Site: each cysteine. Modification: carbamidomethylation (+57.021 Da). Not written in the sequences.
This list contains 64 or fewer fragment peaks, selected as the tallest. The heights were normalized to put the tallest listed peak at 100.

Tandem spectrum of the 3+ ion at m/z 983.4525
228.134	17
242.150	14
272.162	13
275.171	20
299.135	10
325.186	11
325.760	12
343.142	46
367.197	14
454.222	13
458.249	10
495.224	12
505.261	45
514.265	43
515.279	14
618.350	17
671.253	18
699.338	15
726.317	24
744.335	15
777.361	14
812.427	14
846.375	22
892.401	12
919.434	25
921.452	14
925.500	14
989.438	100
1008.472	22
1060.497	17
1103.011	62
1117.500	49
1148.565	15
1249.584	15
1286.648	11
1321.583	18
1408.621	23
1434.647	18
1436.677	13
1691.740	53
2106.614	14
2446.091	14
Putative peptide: SNPMNSLPPTAFPWSGFGAPDDDLDATK (prob. 90%)
Formula: C131H190N32O44S
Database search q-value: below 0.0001
From protein: Zinc finger and BTB domain-containing protein 7A (Zbtb7a, O88939)
Position in protein: 166-193
Organism: Mus musculus
Annotation:
228.134	17 = none
242.150	14 = none
272.162	13 = none
275.171	20 = none
299.135	10 = b3
325.186	11 = none
325.760	12 = none
343.142	46 = internal NPM
367.197	14 = internal PPTA
454.222	13 = none
458.249	10 = none
495.224	12 = y9²⁺
505.261	45 = none
514.265	43 = internal PPTAF
515.279	14 = none
618.350	17 = none
671.253	18 = internal PDDDLD
699.338	15 = none
726.317	24 = b7-H2O
744.335	15 = b7
777.361	14 = y7
812.427	14 = none
846.375	22 = y16²⁺
892.401	12 = y8
919.434	25 = none
921.452	14 = none
925.500	14 = none
989.438	100 = y9
1008.472	22 = none
1060.497	17 = none
1103.011	62 = y21²⁺
1117.500	49 = y11
1148.565	15 = none
1249.584	15 = none
1286.648	11 = none
1321.583	18 = y13
1408.621	23 = y14
1434.647	18 = none
1436.677	13 = none
1691.740	53 = y16
2106.614	14 = none
2446.091	14 = none

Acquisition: This one is from Mus musculus. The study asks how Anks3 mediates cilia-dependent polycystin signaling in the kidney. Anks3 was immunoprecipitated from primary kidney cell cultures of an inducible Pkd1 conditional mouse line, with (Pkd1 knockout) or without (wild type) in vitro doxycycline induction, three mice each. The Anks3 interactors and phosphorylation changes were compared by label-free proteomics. Sample details: strain: Pkd1 flox/flox; Pax8rtTA; TetOCre; material: primary kidney cell culture; extract: anti-Anks3 immunoprecipitate, 75 kDa gel band. Proteolysis was carried out with trypsin. Instrument: Q Exactive Plus.